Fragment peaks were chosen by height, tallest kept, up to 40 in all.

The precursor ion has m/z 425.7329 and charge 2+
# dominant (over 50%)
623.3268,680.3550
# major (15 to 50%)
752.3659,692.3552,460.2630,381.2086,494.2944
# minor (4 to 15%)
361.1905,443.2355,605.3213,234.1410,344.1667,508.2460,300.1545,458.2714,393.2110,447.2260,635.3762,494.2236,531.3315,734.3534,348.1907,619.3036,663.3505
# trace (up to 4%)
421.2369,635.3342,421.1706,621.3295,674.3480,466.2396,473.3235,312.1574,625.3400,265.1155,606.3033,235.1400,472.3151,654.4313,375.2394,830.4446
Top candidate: (cam)-IGELFSK (60%)
Neutral mass: 849.451 Da
Marked peaks: y2 (234.14), y3 (381.21), y4 (494.29), y6 (680.36), y5-H2O (605.32), y5-NH3 (606.30), int. GEL (300.15), int. LFS (348.19), int. GELF (447.23)

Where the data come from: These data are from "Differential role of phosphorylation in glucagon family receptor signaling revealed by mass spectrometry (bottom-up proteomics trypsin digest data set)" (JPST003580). The sample is from Homo sapiens. Proteins were proteolysed with trypsin.